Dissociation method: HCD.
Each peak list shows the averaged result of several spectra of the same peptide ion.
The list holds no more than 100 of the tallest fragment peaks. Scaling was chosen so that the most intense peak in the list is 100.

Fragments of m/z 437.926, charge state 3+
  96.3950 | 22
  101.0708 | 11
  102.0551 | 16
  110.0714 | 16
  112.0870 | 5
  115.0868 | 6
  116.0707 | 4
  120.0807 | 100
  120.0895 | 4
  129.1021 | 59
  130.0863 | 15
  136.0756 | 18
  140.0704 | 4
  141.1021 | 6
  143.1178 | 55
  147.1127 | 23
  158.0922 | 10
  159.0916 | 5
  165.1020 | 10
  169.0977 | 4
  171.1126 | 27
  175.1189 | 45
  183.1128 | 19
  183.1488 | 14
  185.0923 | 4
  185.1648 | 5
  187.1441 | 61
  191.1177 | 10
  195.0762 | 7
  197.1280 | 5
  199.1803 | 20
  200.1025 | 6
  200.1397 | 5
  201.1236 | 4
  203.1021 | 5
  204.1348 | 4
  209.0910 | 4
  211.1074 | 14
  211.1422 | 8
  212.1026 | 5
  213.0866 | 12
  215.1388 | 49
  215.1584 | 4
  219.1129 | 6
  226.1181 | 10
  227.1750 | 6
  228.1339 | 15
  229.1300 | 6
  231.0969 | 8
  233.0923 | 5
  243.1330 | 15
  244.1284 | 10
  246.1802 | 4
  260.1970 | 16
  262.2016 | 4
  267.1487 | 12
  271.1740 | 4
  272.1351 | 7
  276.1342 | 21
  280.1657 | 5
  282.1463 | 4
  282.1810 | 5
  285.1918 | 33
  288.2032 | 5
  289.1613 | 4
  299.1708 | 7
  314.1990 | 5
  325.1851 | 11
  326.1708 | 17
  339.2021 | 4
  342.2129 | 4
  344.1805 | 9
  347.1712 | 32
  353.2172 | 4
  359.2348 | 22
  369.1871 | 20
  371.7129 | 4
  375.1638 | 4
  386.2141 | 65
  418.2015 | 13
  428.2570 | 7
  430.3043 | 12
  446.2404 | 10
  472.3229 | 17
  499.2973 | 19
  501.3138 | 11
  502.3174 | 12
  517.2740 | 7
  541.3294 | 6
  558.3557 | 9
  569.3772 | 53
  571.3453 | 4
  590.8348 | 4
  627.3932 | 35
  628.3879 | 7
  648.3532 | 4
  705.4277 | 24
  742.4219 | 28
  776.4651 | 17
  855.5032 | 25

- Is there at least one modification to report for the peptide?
  No.

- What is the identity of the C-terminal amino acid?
  R (arginine).

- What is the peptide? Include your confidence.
  IETIIDKIPNR (prob. 0.99)

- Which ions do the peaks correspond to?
  175.1189 [y1]; 289.1613 [y2]; 386.2141 [y3]; 499.2973 [y4]; 627.3932 [y5]; 314.1990 [y5(2+)]; 742.4219 [y6]; 371.7129 [y6(2+)]; 855.5032 [y7]; 428.2570 [y7(2+)]; 243.1330 [b2]; 344.1805 [b3]; 158.0922 [y1-NH3]; 272.1351 [y2-NH3]; 369.1871 [y3-NH3]; 590.8348 [y10-H2O(2+)]; 326.1708 [b3-H2O]; 215.1388 [a2]; 325.1851 [internal IPN]; 102.0551 [imm E]; 112.0870 [imm R-NH3]; 628.3879 [y5 M+1]

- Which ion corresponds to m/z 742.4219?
  Assignment for m/z 742.4219: y6, i.e. the last 6 residues (DKIPNR), charge 1+.

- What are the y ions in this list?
  y1, y2, y3, y4, y5, y6 and y7.